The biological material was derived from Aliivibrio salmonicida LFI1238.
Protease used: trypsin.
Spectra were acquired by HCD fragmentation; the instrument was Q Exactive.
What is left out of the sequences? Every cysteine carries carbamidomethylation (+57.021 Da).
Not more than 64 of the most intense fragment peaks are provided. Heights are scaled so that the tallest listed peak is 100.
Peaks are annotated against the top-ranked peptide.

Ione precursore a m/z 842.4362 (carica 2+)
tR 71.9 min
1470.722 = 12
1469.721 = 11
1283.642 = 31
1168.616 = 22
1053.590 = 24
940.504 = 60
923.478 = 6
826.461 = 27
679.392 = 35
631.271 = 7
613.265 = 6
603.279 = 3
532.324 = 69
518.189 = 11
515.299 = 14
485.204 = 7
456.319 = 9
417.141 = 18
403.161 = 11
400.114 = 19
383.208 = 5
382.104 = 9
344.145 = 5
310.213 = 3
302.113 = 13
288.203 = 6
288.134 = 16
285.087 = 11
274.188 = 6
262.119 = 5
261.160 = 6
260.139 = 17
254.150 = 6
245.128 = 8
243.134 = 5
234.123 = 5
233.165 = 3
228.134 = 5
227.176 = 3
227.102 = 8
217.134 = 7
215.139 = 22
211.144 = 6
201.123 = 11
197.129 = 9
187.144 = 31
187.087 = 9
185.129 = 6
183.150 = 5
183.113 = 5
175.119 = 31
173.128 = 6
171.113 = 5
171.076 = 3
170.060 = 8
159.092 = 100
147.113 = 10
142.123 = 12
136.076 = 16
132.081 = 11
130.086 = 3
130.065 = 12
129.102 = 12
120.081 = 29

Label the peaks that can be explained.
y1 +R: 175.119
y2 +L: 288.203
y4 +PF: 532.324
y5 +F: 679.392
y6 +F: 826.461
y7 +N: 940.504
y8 +I: 1053.590
y9 +D: 1168.616
y10 +D: 1283.642
y11 +W: 1469.721
b2 +IT: 215.139
b5 +WDD: 631.271
y4-NH3: 515.299
y7-NH3: 923.478
b2-H2O: 197.129
b3-H2O: 383.208
b5-H2O: 613.265
a2: 187.144
a5: 603.279
int(FP-CO): 217.134
int(IN): 228.134
int(FL-CO): 233.165
int(NF-CO): 234.123
int(FP): 245.128
int(TW-CO): 260.139
int(FL): 261.160
int(NF): 262.119
int(TW): 288.134
int(WD): 302.113
int(DDI): 344.145
int(TWD): 403.161
int(WDD): 417.141
int(TWDD): 518.189
imm(F): 120.081
imm(W): 159.092
y11 M+1: 1470.722

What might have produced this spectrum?
ITWDDINFFPFLR
Reliability: 0.90